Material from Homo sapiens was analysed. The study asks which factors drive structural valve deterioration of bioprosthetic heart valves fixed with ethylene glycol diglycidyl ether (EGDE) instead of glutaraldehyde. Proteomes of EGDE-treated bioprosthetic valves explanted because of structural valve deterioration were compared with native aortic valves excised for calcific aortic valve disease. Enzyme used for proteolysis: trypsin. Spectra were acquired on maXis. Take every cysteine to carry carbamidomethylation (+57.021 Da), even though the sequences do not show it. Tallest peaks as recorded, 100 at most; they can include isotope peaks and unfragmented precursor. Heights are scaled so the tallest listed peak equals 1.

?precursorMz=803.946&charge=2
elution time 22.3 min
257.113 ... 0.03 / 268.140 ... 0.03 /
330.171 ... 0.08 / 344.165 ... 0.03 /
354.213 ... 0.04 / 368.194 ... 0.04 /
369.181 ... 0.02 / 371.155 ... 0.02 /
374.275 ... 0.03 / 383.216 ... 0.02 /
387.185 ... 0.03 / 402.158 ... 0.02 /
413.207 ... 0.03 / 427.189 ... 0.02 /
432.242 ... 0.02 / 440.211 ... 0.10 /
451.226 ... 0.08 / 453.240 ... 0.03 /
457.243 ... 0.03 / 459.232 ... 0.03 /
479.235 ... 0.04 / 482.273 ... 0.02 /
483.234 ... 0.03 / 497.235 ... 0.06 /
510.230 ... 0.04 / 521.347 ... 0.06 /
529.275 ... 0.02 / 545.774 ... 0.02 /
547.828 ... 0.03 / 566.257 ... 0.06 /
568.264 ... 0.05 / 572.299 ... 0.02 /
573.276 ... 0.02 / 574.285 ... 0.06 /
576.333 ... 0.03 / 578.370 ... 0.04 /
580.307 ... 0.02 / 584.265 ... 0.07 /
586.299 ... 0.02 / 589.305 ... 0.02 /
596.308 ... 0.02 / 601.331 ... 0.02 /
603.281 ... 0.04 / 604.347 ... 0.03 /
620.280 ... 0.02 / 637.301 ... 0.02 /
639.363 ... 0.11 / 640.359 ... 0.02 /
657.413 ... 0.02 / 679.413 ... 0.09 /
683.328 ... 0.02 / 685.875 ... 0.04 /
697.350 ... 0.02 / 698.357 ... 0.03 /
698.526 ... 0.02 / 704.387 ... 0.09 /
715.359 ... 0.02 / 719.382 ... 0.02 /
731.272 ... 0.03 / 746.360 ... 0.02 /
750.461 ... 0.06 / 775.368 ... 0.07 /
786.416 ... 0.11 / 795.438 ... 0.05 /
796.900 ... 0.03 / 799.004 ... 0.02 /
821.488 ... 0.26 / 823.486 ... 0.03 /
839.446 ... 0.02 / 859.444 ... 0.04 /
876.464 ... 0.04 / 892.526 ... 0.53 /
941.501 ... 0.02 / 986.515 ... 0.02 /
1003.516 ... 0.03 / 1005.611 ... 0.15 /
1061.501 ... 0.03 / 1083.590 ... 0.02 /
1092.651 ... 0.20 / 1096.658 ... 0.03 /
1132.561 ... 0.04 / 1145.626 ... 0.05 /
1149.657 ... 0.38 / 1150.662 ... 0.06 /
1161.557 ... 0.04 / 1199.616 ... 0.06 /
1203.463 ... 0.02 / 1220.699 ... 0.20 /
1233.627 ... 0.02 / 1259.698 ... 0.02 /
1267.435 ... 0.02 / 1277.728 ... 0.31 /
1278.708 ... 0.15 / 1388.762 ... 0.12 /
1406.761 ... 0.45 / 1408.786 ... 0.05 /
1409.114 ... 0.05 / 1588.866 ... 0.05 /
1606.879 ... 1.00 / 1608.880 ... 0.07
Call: TVEGAGSIAAATGFVKK
Match confidence: high
Modifications: none; Monoisotopic mass: 1605.8726 Da; Explained intensity: 64%; Bonds covered: 13 of 16; Protein match: Alpha-synuclein (SNCA, P37840); Location: 81-97; Species: Homo sapiens; Precursor neutral mass: 1605.877 Da
Interpreted peaks: 330.171 -> b3 | 369.181 -> b4-H2O | 374.275 -> y3 | 387.185 -> b4 | 440.211 -> b5-H2O | 497.235 -> b6-H2O | 521.347 -> y4 | 578.370 -> y5 | 584.265 -> b7-H2O | 639.363 -> y14++ | 679.413 -> y6 | 697.350 -> b8-H2O | 715.359 -> b8 | 750.461 -> y7 | 795.438 -> precursor-NH3++ | 821.488 -> y8 | 892.526 -> y9 | 1005.611 -> y10 | 1092.651 -> y11 | 1149.657 -> y12 | 1150.662 -> y12 13C | 1220.699 -> y13 | 1233.627 -> b14 | 1259.698 -> y14-H2O | 1277.728 -> y14 | 1388.762 -> y15-H2O | 1406.761 -> y15 | 1606.879 -> precursor